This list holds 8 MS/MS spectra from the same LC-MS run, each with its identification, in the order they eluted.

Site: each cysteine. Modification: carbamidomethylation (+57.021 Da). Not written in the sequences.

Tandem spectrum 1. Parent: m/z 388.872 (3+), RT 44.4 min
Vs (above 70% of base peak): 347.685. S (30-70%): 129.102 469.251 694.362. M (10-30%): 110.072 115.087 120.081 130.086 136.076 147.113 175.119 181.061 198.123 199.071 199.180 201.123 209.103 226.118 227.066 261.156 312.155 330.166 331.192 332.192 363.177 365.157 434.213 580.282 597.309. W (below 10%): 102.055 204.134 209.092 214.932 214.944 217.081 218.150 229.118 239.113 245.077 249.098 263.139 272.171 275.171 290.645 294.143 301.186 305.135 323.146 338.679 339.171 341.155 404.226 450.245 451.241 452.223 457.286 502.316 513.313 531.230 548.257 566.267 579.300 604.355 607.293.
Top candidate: EDIIPQHANK (0.99)
Explained peaks: 347.685 [y6²⁺], 129.102 [y1-H2O], 694.362 [y6], 469.251 [y4], 147.113 [y1], 110.072 [immonium H], 330.166 [a3], 226.118 [internal PQ], 201.123 [internal DI-CO], 130.086 [y1-NH3], 597.309 [y5], 332.192 [y3], 261.156 [y2], 363.177 [internal PQH], 227.066 [b2-H2O], 434.213 [internal PQHA], 209.103 [internal HA], 580.282 [y5-NH3], 198.123 [internal PQ-CO], 548.257 [internal PQHAN], 102.055 [a1], 451.241 [y4-H2O], 339.171 [y6-NH3²⁺], 229.118 [internal DI], 245.077 [b2], 404.226 [y7²⁺], 323.146 [internal HAN], 217.081 [a2], 452.223 [y4-NH3], 290.645 [y5-NH3²⁺]

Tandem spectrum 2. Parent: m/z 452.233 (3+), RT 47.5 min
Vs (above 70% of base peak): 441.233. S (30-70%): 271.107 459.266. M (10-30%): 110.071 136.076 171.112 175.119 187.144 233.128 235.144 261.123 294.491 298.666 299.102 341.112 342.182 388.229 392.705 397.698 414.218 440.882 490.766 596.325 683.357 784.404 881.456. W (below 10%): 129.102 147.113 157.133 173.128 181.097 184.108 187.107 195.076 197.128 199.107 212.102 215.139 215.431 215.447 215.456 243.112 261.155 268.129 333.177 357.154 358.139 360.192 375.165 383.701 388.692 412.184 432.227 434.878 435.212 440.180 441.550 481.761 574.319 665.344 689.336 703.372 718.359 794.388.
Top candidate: NPYVPTSHANVR (0.99)
Explained peaks: 441.233 [y8²⁺], 459.266 [y4], 683.357 [y6], 881.456 [y8], 784.404 [y7], 298.666 [y5²⁺], 110.071 [immonium H], 136.076 [immonium Y], 342.182 [y6²⁺], 392.705 [y7²⁺], 233.128 [internal PY-CO], 261.123 [internal PY], 596.325 [y5], 490.766 [y9²⁺], 175.119 [y1], 388.229 [y3], 414.218 [y11³⁺], 171.112 [internal PT-CO], 432.227 [y8-H2O²⁺], 199.107 [internal PT], 358.139 [b3-NH3], 195.076 [b2-NH3], 375.165 [b3], 333.177 [y6-H2O²⁺], 184.108 [a2], 383.701 [y7-H2O²⁺], 212.102 [b2], 197.128 [internal VP], 360.192 [internal PYV], 357.154 [b3-H2O], 665.344 [y6-H2O], 481.761 [y9-H2O²⁺], 181.097 [internal PT-H2O]

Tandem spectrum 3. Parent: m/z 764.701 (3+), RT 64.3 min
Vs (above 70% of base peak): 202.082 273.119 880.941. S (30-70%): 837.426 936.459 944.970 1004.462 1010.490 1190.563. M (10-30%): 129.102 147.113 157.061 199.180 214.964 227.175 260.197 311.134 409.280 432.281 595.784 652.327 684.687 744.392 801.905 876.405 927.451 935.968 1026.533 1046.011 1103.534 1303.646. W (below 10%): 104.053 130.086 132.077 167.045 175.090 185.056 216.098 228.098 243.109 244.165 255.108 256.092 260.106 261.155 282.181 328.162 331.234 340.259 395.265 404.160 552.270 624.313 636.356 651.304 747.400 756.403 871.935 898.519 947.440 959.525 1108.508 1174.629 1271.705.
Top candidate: SNAMQSADSEAQINRQETALK (0.99)
Explained peaks: 880.941 [y16²⁺], 273.119 [b3], 202.082 [b2], 944.970 [y17²⁺], 936.459 [y17-NH3²⁺], 1010.490 [y18²⁺], 837.426 [y15²⁺], 744.392 [y13²⁺], 1046.011 [y19²⁺], 801.905 [y14²⁺], 147.113 [y1], 129.102 [y1-H2O], 935.968 [y17-H2O²⁺], 260.197 [y2], 432.281 [y4], 256.092 [b3-NH3], 130.086 [y1-NH3], 404.160 [b4], 959.525 [y8], 185.056 [b2-NH3], 331.234 [y3], 871.935 [y16-H2O²⁺], 260.106 [internal MQ], 1271.705 [y11], 216.098 [internal QS], 636.356 [y11²⁺], 255.108 [b3-H2O], 104.053 [immonium M]

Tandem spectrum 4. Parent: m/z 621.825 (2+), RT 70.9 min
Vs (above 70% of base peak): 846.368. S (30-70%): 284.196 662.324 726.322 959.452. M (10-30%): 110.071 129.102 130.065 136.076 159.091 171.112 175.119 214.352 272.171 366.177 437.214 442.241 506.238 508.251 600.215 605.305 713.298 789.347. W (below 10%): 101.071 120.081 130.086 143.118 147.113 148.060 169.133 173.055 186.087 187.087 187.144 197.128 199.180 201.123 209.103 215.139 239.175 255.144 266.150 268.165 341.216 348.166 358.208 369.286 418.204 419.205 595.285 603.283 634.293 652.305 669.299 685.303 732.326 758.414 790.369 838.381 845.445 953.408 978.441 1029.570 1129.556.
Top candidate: LGILGGENAQDR (0.99)
Explained peaks: 846.368 [y8], 959.452 [y9], 284.196 [b3], 789.347 [y7], 175.119 [y1], 171.112 [b2], 1129.556 [y11], 603.283 [y5], 143.118 [a2], 341.216 [internal GILG], 101.071 [immonium Q], 418.204 [y3], 732.326 [y6]

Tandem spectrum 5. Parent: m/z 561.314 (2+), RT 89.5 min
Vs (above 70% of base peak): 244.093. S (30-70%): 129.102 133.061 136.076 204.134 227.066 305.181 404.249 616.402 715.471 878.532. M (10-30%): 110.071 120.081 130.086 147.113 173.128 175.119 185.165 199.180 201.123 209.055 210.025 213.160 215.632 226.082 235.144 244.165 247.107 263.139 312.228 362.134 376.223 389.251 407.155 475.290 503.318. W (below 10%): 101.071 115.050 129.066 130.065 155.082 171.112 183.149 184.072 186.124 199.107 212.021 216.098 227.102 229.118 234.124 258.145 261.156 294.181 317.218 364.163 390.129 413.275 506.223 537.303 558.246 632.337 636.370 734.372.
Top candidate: DQYVLVVTGK (0.99)
Explained peaks: 244.093 [b2], 616.402 [y6], 305.181 [y3], 878.532 [y8], 404.249 [y4], 129.102 [y1-H2O], 715.471 [y7], 136.076 [immonium Y], 204.134 [y2], 227.066 [b2-NH3], 147.113 [y1], 407.155 [b3], 213.160 [internal VL], 503.318 [y5], 263.139 [internal YV], 376.223 [internal YVL], 185.165 [internal VL-CO], 312.228 [internal VLV], 130.086 [y1-NH3], 173.128 [internal VT-CO], 201.123 [internal VT], 475.290 [internal YVLV], 226.082 [b2-H2O], 235.144 [internal YV-CO], 216.098 [a2], 390.129 [b3-NH3], 186.124 [y2-H2O], 101.071 [immonium Q], 258.145 [internal VTG], 413.275 [internal LVVT], 506.223 [b4]

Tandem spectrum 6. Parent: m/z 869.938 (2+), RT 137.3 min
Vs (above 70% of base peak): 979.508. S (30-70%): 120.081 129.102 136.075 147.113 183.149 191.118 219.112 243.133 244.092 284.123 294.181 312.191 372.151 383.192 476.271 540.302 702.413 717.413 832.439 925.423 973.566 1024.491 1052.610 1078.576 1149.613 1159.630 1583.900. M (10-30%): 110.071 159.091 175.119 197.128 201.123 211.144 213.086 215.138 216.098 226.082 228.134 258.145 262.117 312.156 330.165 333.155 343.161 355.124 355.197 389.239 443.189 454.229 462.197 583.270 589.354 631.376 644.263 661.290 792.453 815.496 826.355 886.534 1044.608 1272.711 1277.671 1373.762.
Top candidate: AFNEQAVFDGALSLEK (0.99)
Explained peaks: 979.508 [y9], 1078.576 [y10], 120.081 [immonium F], 1149.613 [y11], 717.413 [y7], 244.092 [internal DGA], 191.118 [a2], 832.439 [y8], 476.271 [y4], 219.112 [b2], 129.102 [y1-H2O], 147.113 [y1], 372.151 [internal NEQ], 333.155 [b3], 462.197 [b4], 589.354 [y5], 1277.671 [y12], 312.156 [internal SLE-H2O], 389.239 [y3], 443.189 [internal NEQA], 661.290 [b6], 330.165 [internal SLE], 644.263 [b6-NH3], 258.145 [y2-H2O]

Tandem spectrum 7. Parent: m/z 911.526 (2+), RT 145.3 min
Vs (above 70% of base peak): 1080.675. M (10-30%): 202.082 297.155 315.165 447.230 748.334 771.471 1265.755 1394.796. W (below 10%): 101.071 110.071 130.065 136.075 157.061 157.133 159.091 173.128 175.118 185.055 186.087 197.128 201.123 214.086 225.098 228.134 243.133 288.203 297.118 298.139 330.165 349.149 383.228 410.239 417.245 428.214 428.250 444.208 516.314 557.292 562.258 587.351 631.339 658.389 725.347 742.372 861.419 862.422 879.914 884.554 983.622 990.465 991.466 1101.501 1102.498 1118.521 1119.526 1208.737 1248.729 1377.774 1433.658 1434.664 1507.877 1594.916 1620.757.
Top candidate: INSLEGQPVILAAVELR (0.99)
Explained peaks: 1080.675 [y10], 1265.755 [y12], 202.082 [internal NS], 1394.796 [y13], 315.165 [b3], 297.155 [b3-H2O], 771.471 [y7], 228.134 [b2], 884.554 [y8], 444.208 [internal NSLE], 175.118 [y1], 1208.737 [y11], 658.389 [y6], 587.351 [y5], 288.203 [y2], 410.239 [b4-H2O], 1248.729 [y12-NH3], 201.123 [internal SL], 243.133 [internal LE], 557.292 [b5], 417.245 [y3], 1377.774 [y13-NH3], 1594.916 [y15], 173.128 [internal SL-CO], 186.087 [internal GQ], 983.622 [y9], 101.071 [immonium Q], 725.347 [b7-NH3], 516.314 [y4], 428.214 [internal LEGQ], 298.139 [b3-NH3], 742.372 [b7], 330.165 [internal SLE], 428.250 [b4], 1507.877 [y14], 197.128 [internal PV]

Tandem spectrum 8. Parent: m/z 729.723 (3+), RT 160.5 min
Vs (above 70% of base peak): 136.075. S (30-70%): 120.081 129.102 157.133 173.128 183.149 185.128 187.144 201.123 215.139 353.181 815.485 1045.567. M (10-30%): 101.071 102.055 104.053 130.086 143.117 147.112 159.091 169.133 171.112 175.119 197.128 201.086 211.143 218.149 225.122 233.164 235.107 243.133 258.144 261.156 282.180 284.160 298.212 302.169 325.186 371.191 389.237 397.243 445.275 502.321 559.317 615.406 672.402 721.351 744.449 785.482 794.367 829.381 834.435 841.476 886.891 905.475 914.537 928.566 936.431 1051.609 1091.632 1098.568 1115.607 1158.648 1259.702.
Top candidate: ELQFPIWGTPLALAM(ox)IENK (0.90)
Explained peaks: 120.081 [immonium F], 215.139 [a2], 353.181 [b3-H2O], 129.102 [y1-H2O], 147.112 [y1], 159.091 [immonium W], 101.071 [immonium Q], 1115.607 [y10], 261.156 [y2], 905.475 [y8], 243.133 [b2], 371.191 [b3], 721.351 [y6], 102.055 [a1], 834.435 [y7], 282.180 [internal PLA], 104.053 [immonium M], 1051.609 [y10-CH4SO], 130.086 [y1-NH3], 841.476 [y8-CH4SO], 298.212 [internal LAL], 225.122 [b2-H2O]
Looks chimeric with: TVTLMELINNIAK (2+), giving 201.123 [b2], 218.149 [y2], 302.169 [b3], 445.275 [y4], 559.317 [y5], 672.402 [y6], 785.482 [y7], 1045.567 [y9], 1158.648 [y10], 1259.702 [y11]

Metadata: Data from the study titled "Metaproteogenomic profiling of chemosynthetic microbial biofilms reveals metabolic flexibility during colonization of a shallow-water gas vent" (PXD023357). Experimental condition: organism: microbial mat metagenome (Epsilon- and Gammaproteobacteria); material: filamentous microbial biofilm; setting: shallow-water marine gas vent, about 3 m depth; extract: total protein, Laemmli buffer and urea, in-gel trypsin digest; method: label-free nanoLC-MS/MS, C18, Q Exactive HF, data-dependent acquisition. Enzymatic digestion was performed using trypsin.